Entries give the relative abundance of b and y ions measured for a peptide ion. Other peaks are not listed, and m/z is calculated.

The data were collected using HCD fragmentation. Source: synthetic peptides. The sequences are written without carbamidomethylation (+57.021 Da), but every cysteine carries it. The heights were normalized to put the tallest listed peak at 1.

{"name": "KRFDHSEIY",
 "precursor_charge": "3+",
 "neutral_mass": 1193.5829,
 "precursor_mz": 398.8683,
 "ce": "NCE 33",
 "mz": [182.081,285.203,295.165,342.682,386.198,424.208,450.720,507.262,547.299,684.358,771.390,900.432],
 "y": [1.00,0.02,0.06,0.48,0.51,0.02,0.66,0.05,0.32,0.15,0.04,0.17],
 "ann": ["y1","b2","y2","b5 2+","b6 2+","y3","b7 2+","b8 2+","b4","b5","b6","b7"]}

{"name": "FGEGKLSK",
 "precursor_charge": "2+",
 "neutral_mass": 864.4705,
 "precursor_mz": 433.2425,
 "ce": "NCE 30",
 "mz": [147.113,205.097,234.145,266.676,331.198,334.140,347.229,359.708,391.161,475.324,519.256,532.345,632.340,661.388,718.409],
 "y": [0.10,0.30,0.11,0.01,0.02,0.04,0.10,0.20,0.01,0.03,0.03,0.29,0.05,0.29,1.00],
 "ann": ["y1","b2","y2","y5 2+","y6 2+","b3","y3","y7 2+","b4","y4","b5","y5","b6","y6","y7"]}

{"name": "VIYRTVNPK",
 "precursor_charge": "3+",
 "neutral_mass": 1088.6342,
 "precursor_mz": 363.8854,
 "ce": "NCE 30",
 "mz": [147.113,213.160,244.166,357.716,358.208,439.248,495.790,558.325,633.372,714.426,877.489],
 "y": [0.19,0.07,0.84,0.04,0.10,1.00,0.77,0.06,0.11,0.04,0.07],
 "ann": ["y1","b2","y2","y6 2+","y3","y7 2+","y8 2+","y5","b5","y6","y7"]}

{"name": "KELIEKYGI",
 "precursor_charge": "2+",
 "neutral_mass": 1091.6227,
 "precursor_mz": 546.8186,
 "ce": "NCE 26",
 "mz": [132.102,189.123,258.145,352.187,361.708,371.229,452.761,480.282,481.271,482.771,484.313,609.324,613.356,722.408,741.451,835.492,904.514,961.535,964.535],
 "y": [0.08,0.26,0.34,0.26,0.02,0.40,0.28,0.33,0.33,0.02,0.39,0.68,0.23,0.56,0.32,1.00,0.17,0.05,0.82],
 "ann": ["y1","y2","b2","y3","y6 2+","b3","b7 2+","y4","b8 2+","y8 2+","b4","y5","b5","y6","b6","y7","b7","b8","y8"]}

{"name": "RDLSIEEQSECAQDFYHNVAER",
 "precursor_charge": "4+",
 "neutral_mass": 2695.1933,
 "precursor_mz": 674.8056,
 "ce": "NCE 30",
 "mz": [175.119,272.135,304.162,357.693,363.188,375.199,385.219,422.214,444.720,472.251,474.267,486.243,503.889,518.254,529.759,575.767,585.336,588.310,639.797,675.315,714.378,725.369,755.331,819.852,843.421,863.368,888.432,927.397,971.479,991.919,1035.501,1056.440,1058.511,1150.528,1187.554,1261.548,1278.586,1349.623],
 "y": [0.13,0.02,0.05,0.08,0.08,0.18,0.06,0.10,0.05,0.47,0.10,0.01,0.09,0.11,0.07,0.20,0.94,0.29,0.19,0.72,1.00,0.37,0.86,0.31,0.54,0.78,0.26,0.09,0.22,0.07,0.19,0.02,0.07,0.18,0.06,0.04,0.10,0.04],
 "ann": ["y1","b2","y2","b6 2+","y6 2+","y3","b3","b7 2+","y7 2+","b4","y4","b8 2+","y12 3+","y8 2+","b9 2+","y9 2+","b5","y5","y10 2+","y11 2+","b6","y6","y12 2+","y13 2+","b7","y14 2+","y7","y15 2+","b8","y16 2+","y8","y17 2+","b9","y9","b10","b21 2+","y10","y11"]}

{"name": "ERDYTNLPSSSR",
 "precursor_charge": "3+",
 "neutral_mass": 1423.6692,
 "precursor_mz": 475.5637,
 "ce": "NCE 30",
 "mz": [175.119,262.151,267.138,286.151,323.680,333.148,349.183,390.170,401.178,436.215,446.712,533.268,564.241,646.352,665.289,760.395,779.332,892.416],
 "y": [0.03,0.01,0.26,0.01,0.01,0.01,0.05,0.01,0.02,0.23,0.02,1.00,0.05,0.02,0.05,0.01,0.57,0.07],
 "ann": ["y1","y2","y5 2+","b2","y6 2+","b5 2+","y3","b6 2+","b3","y4","b7 2+","y5","b4","y6","b5","y7","b6","b7"]}

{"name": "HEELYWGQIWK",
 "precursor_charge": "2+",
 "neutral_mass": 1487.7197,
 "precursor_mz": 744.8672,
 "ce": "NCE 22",
 "mz": [147.113,267.109,333.192,396.151,446.276,509.235,578.775,631.356,671.814,672.299,817.436,858.378,915.400,980.499,1043.458,1093.583,1156.542,1222.625,1342.621,1351.668],
 "y": [0.14,0.94,0.48,0.26,0.13,0.37,0.04,0.24,0.03,0.32,0.40,0.22,0.05,0.41,0.27,0.28,0.50,1.00,0.19,0.48],
 "ann": ["y1","b2","y2","b3","y3","b4","b9 2+","y5","b10 2+","b5","y6","b6","b7","y7","b8","y8","b9","y9","b10","y10"]}

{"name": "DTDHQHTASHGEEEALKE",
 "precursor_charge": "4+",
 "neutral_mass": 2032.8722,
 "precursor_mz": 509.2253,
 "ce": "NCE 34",
 "mz": [148.060,217.082,276.155,367.646,377.492,389.239,396.499,418.170,439.513,460.277,469.168,482.527,525.542,549.221,564.762,565.734,568.264,594.245,597.226,600.281,606.607,650.804,658.766,723.287,787.809,823.327],
 "y": [1.00,0.26,0.36,0.07,0.06,0.07,0.04,0.03,0.08,0.11,0.04,0.08,0.13,0.05,0.04,0.03,0.10,0.05,0.06,0.05,0.09,0.06,0.04,0.10,0.17,0.19],
 "ann": ["y1","b2","y2","b6 2+","b10 3+","y3","b11 3+","b7 2+","b12 3+","y4","b4","b13 3+","b14 3+","b15 3+","y10 2+","b10 2+","y15 3+","b11 2+","b5","y11 2+","y16 3+","y12 2+","b12 2+","b13 2+","b14 2+","b15 2+"]}

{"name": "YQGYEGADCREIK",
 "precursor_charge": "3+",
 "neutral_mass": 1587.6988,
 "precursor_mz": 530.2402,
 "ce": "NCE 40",
 "mz": [147.113,260.197,292.129,349.151,353.189,410.703,474.732,539.253,620.785,649.296,705.371,820.398,891.435,948.457,1077.499],
 "y": [1.00,0.41,0.29,0.16,0.24,0.05,0.37,0.26,0.08,0.31,0.63,0.38,0.21,0.70,0.32],
 "ann": ["y1","y2","b2","b3","y5 2+","y6 2+","y8 2+","y9 2+","y10 2+","y11 2+","y5","y6","y7","y8","y9"]}

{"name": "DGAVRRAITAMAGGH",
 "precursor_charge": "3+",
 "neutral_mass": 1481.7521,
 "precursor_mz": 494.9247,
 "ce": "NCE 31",
 "mz": [156.077,173.056,213.098,236.602,244.093,270.120,322.645,328.185,341.157,343.161,363.704,420.246,470.770,472.197,492.756,499.262,506.288,543.234,571.809,607.327,635.838,644.282,664.349],
 "y": [0.79,0.03,0.11,0.01,0.02,0.06,0.01,0.03,0.06,0.01,0.01,0.01,0.01,0.06,0.01,0.01,0.04,0.04,0.08,0.17,0.19,0.05,1.00],
 "ann": ["y1","b2","y2","y5 2+","b3","y3","y7 2+","b6 2+","y4","b4","b7 2+","b8 2+","b9 2+","y5","y10 2+","b5","b10 2+","y6","b11 2+","b12 2+","b13 2+","y7","b14 2+"]}

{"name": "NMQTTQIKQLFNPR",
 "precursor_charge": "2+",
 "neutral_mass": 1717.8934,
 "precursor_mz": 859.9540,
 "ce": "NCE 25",
 "mz": [175.119,246.091,272.172,374.149,386.215,475.197,533.283,622.859,646.367,673.383,704.303,737.412,774.426,802.932,817.387,902.521,1015.605,1073.541,1143.663,1186.625,1244.711,1333.693,1345.759,1447.736,1473.817],
 "y": [0.12,0.13,0.84,0.35,0.49,0.23,0.50,0.12,0.45,0.35,0.27,1.00,0.90,0.37,0.46,0.99,0.47,0.20,0.55,0.13,0.57,0.31,0.80,0.35,0.21],
 "ann": ["y1","b2","y2","b3","y3","b4","y4","y10 2+","y5","y11 2+","b6","y12 2+","y6","y13 2+","b7","y7","y8","b9","y9","b10","y10","b11","y11","b12","y12"]}

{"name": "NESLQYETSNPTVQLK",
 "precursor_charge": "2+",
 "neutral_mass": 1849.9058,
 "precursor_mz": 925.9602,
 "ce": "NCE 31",
 "mz": [147.113,244.093,260.197,331.125,388.255,444.209,487.324,572.267,588.372,685.424,735.331,799.467,864.373,886.499,965.421,987.547,1116.589,1279.653,1407.711,1520.796,1607.828],
 "y": [0.08,0.96,0.15,0.40,0.35,0.08,0.18,0.10,0.05,1.00,0.09,0.23,0.04,0.30,0.01,0.53,0.60,0.85,0.30,0.10,0.09],
 "ann": ["y1","b2","y2","b3","y3","b4","y4","b5","y5","y6","b6","y7","b7","y8","b8","y9","y10","y11","y12","y13","y14"]}

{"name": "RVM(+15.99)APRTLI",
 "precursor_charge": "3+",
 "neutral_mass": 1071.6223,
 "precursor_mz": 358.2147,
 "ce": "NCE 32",
 "mz": [132.102,202.110,245.186,256.177,286.155,364.205,403.212,414.729,471.271,474.249,502.335,599.388,670.425],
 "y": [0.86,0.41,0.05,0.68,0.04,1.00,0.36,0.78,0.12,0.20,0.06,0.46,0.07],
 "ann": ["y1","b3 2+","y2","b2","b5 2+","b6 2+","b3","b7 2+","b8 2+","b4","y4","y5","y6"]}

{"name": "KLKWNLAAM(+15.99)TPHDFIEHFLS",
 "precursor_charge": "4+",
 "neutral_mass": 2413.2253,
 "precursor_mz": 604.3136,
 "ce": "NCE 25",
 "mz": [106.050,110.071,219.134,242.186,366.202,392.247,427.766,469.924,503.261,508.266,621.301,632.304,637.998,683.684,725.023,732.707,745.343,762.717,780.861,816.380,872.922,956.493],
 "y": [0.15,0.25,0.35,0.11,0.09,0.20,0.20,0.08,0.06,0.13,0.07,0.10,0.17,1.00,0.07,0.37,0.07,0.39,0.55,0.54,0.08,0.20],
 "ann": ["y1","immonium H","y2","b2","y3","b6 2+","b7 2+","b12 3+","y4","b13 3+","y10 2+","y5","b16 3+","b17 3+","y18 3+","b18 3+","y12 2+","y19 3+","y13 2+","y14 2+","y15 2+","b16 2+"]}